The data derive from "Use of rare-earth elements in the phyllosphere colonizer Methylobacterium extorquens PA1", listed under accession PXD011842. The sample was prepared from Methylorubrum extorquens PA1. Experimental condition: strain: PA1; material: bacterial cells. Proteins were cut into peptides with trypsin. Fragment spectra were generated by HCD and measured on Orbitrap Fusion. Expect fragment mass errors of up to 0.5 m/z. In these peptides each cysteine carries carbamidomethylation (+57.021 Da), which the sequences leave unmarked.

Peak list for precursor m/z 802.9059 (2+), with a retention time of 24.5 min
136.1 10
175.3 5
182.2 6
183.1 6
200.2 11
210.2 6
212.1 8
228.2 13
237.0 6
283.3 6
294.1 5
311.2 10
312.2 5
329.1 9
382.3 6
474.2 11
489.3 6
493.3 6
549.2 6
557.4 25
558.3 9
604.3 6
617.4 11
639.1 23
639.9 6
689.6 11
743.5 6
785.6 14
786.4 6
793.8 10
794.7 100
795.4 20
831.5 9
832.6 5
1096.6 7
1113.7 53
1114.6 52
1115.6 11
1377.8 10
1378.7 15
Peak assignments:
| m/z | ion |
|---|---|
| 136.1 | Imm-Y |
| 175.3 | y1 |
| 200.2 | a2 |
| 210.2 | b2-H2O |
| 228.2 | b2 |
| 311.2 | b3-H2O |
| 329.1 | b3 |
| 474.2 | b4-H2O |
| 489.3 | y4 |
| 557.4 | y10++ |
| 604.3 | y5 |
| 639.1 | y11++ |
| 689.6 | y12++ |
| 793.8 | parent-H2O++ |
| 831.5 | y7 |
| 832.6 | y7 isotope |
| 1096.6 | y10-NH3 |
| 1113.7 | y10 |
| 1377.8 | y12 |
Leading candidate: QVTYPNAVKDEQGR (prob. 99%)
Modified residues: none; Chemical formula: C68H109N21O24; Mass error: +1.1 ppm; Backbone bonds with an ion: 7 of 13; Protein match: Inosine-5'-monophosphate dehydrogenase (guaB, A0A1S1P243); Position in protein: 212-225; Taxon: Methylorubrum extorquens; Residues whose order the peaks leave open: Q1-V2, P5-A7, V8-K9, E11-G13